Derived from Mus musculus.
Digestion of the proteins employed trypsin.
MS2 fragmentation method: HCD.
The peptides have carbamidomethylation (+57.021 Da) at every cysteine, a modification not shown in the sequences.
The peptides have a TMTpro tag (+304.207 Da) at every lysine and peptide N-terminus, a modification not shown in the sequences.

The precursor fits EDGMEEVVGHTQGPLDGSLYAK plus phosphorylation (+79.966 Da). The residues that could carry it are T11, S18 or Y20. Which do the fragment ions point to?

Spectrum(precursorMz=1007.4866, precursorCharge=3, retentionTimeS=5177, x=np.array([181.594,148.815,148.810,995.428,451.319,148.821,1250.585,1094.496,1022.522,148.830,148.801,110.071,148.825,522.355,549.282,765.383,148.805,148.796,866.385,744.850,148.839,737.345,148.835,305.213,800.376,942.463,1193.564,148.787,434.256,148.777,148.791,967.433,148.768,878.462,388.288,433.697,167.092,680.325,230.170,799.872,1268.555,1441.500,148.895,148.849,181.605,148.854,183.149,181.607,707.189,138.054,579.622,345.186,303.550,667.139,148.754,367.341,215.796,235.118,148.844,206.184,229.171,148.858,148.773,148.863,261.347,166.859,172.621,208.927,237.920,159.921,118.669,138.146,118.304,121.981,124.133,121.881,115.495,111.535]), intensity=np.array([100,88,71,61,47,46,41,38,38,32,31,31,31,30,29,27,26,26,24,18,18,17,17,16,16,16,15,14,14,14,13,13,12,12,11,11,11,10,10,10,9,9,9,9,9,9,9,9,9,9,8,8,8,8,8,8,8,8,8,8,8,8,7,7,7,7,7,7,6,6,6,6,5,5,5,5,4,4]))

The site turns out to be Y20: EDGMEEVVGHTQGPLDGSLY[+79.9663]AK. y3 at 765.383 and y4 at 878.462 can be matched with the modification on Y20, but not with it on S18. The evidence from b11++ at 744.850, y3 at 765.383 and y6 at 1022.522 fits Y20 and not T11.

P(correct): 99%
Peak identities: 110.071 -> imm. H; 305.213 -> intact tag; 434.256 -> b1; 451.319 -> y1; 522.355 -> y2; 549.282 -> b2; 737.345 -> b4; 744.850 -> b11++; 765.383 -> y3; 799.872 -> b12-H2O++; 800.376 -> b12-H2O++ iso1; 866.385 -> b5; 878.462 -> y4; 942.463 -> b15++; 967.433 -> a6; 995.428 -> b6; 1022.522 -> y6; 1094.496 -> b7; 1193.564 -> b8; 1250.585 -> b9